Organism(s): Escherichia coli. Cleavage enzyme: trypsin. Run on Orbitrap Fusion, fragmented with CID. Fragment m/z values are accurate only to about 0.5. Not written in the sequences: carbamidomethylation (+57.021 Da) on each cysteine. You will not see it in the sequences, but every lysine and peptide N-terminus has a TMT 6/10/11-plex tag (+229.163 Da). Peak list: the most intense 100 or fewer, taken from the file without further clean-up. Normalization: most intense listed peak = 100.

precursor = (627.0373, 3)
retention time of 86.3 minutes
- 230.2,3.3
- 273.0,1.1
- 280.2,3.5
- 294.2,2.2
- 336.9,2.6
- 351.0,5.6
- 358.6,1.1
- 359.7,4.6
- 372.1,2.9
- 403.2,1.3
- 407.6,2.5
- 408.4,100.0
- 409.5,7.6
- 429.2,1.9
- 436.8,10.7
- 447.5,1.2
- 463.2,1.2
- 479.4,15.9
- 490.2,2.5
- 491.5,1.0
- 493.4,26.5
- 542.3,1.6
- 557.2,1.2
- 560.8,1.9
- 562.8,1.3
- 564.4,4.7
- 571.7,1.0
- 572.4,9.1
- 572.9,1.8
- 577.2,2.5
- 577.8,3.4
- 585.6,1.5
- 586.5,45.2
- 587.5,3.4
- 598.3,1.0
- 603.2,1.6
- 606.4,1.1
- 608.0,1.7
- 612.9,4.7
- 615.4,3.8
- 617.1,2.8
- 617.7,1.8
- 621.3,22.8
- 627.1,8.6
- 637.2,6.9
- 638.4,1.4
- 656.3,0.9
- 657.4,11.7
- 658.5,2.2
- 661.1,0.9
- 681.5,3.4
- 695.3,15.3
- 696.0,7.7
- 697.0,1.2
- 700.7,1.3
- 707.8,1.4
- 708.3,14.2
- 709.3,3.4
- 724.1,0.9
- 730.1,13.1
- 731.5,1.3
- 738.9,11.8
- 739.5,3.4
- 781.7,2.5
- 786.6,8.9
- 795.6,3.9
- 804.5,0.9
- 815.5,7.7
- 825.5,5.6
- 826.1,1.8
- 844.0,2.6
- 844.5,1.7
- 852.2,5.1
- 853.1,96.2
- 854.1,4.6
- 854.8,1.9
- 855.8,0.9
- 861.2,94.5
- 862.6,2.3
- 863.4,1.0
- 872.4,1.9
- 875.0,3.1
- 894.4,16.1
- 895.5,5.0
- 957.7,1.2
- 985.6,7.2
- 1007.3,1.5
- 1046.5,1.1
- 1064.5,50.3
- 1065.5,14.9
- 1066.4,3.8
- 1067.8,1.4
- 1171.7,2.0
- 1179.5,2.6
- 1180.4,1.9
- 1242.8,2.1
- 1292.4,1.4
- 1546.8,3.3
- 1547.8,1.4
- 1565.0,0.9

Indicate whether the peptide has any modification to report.
No.

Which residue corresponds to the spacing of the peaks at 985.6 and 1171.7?
gap=186.1; residue=tryptophan (W); residue mass=186.1

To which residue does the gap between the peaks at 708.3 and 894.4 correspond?
It works out to 186.1, which fits tryptophan (W) (residue mass 186.1).

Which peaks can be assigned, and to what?
490.2 y4, 637.2 y5, 708.3 y6, 894.4 y7, 1064.5 y9, 1179.5 y10, 294.2 b1++, 351.0 b2++, 815.5 b3, 408.4 b3++, 436.8 b4++, 985.6 b5, 493.4 b5++, 1171.7 b6, 586.5 b6++, 1242.8 b7, 695.3 b8++, 738.9 b9++, 795.6 b10++, 853.1 b11++, 612.9 b7-H2O++, 730.1 b9-H2O++, 786.6 b10-H2O++, 844.0 b11-H2O++, 621.3 prec-H2O+++, 709.3 y6 iso1, 895.5 y7 iso1, 1065.5 y9 iso1, 1180.4 y10 iso1

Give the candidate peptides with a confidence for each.
1. KLDGLWAFSLDR (99%)

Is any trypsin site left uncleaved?
The chain stayed uncut after K1, which makes 1.

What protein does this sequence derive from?
Beta-glucuronidase (uidA, P05804), residues 14 to 25.